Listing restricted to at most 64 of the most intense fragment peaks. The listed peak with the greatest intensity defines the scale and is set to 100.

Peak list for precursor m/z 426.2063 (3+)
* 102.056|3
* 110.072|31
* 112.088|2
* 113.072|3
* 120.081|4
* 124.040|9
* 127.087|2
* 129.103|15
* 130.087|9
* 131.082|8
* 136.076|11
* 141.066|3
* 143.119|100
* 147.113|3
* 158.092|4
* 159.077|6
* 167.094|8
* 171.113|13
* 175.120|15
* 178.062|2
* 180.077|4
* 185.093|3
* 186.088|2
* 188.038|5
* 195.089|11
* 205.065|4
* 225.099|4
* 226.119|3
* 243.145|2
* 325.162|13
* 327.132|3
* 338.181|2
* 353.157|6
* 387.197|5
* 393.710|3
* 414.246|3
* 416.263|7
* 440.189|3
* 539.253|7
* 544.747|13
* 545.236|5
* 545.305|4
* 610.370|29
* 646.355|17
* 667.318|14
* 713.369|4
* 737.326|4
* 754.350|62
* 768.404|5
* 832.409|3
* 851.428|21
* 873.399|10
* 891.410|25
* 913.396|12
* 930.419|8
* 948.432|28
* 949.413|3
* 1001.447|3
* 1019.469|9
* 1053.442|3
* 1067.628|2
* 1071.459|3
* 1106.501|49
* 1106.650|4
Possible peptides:
* GISAGHSQNSYR (secure, 99%)
Modifications: none
Chemical formula: C52H81N19O19
Monoisotopic mass: 1275.5956 Da
Share of listed intensity explained: 67%
Bonds covered: 9 of 11
Precursor neutral mass: 1275.597 Da
Order not fixed by the main ion series: G1-I2, N9-S10
Fragment ions:
* 102.056|3 (?)
* 110.072|31 (Imm-H)
* 112.088|2 (Imm-R-NH3)
* 113.072|3 (?)
* 120.081|4 (?)
* 124.040|9 (?)
* 127.087|2 (?)
* 129.103|15 (?)
* 130.087|9 (?)
* 131.082|8 (SA-CO internal)
* 136.076|11 (Imm-Y)
* 141.066|3 (SA-H2O internal)
* 143.119|100 (a2+)
* 147.113|3 (?)
* 158.092|4 (y1-NH3+)
* 159.077|6 (SA internal)
* 167.094|8 (GH-CO internal)
* 171.113|13 (b2+)
* 175.120|15 (y1+)
* 178.062|2 (?)
* 180.077|4 (?)
* 185.093|3 (?)
* 186.088|2 (?)
* 188.038|5 (?)
* 195.089|11 (GH internal)
* 205.065|4 (?)
* 225.099|4 (HS internal)
* 226.119|3 (?)
* 243.145|2 (?)
* 325.162|13 (?)
* 327.132|3 (?)
* 338.181|2 (y2+)
* 353.157|6 (HSQ internal)
* 387.197|5 (?)
* 393.710|3 (?)
* 414.246|3 (?)
* 416.263|7 (?)
* 440.189|3 (?)
* 539.253|7 (y4+)
* 544.747|13 (y10-H2O++)
* 545.236|5 (y10-NH3++)
* 545.305|4 (?)
* 610.370|29 (?)
* 646.355|17 (?)
* 667.318|14 (y5+)
* 713.369|4 (?)
* 737.326|4 (y6-NH3+)
* 754.350|62 (y6+)
* 768.404|5 (?)
* 832.409|3 (?)
* 851.428|21 (?)
* 873.399|10 (y7-H2O+)
* 891.410|25 (y7+)
* 913.396|12 (?)
* 930.419|8 (y8-H2O+)
* 948.432|28 (y8+)
* 949.413|3 (?)
* 1001.447|3 (?)
* 1019.469|9 (y9+)
* 1053.442|3 (?)
* 1067.628|2 (?)
* 1071.459|3 (?)
* 1106.501|49 (y10+)
* 1106.650|4 (?)

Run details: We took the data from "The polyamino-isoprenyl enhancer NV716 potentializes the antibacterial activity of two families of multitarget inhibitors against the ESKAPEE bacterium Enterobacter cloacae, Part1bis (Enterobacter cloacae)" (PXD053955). Taxonomy: Enterobacter cloacae. The sample: strain: ATCC 23355; material: cell lysate; extract: streptavidin enrichment of click-labelled proteins. The peptides come from proteins digested with trypsin. Which instrument? Q Exactive Plus. Where isotope peaks gave a fragment's charge, it was converted to its singly charged m/z.